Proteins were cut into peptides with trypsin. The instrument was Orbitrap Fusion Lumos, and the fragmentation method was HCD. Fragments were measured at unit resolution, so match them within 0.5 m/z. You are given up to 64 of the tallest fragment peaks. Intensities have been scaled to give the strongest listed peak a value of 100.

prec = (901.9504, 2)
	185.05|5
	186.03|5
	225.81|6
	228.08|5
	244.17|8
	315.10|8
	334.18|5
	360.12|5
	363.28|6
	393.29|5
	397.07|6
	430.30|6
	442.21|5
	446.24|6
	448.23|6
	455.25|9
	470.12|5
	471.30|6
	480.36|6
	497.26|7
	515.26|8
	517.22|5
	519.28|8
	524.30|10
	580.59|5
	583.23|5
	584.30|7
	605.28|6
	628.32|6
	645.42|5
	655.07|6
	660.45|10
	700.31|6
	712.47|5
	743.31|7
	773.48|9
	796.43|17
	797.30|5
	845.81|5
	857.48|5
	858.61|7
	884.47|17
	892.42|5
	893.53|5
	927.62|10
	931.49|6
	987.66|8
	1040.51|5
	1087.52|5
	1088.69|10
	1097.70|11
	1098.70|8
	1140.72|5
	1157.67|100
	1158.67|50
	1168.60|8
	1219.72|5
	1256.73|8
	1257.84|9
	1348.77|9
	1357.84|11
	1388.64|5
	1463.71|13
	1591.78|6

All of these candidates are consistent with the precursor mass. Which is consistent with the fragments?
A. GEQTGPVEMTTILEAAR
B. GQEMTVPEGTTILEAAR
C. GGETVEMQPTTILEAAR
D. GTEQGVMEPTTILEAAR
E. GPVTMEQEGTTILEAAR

B - GQEMTVPEGTTILEAAR. Series b and y, matched ions: 4 for A, 9 for B, 4 for C, 3 for D and 5 for E.

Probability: 99%
Fragment assignments: 773.48 = y7, 931.49 = y9, 1157.67 = y11, 1256.73 = y12, 315.10 = b3, 743.31 = b7, 857.48 = y8-NH3, 1140.72 = y11-NH3, 628.32 = b6-H2O, 519.28 = a5, 1357.84 = y13 or b13, 1158.67 = y11 isotope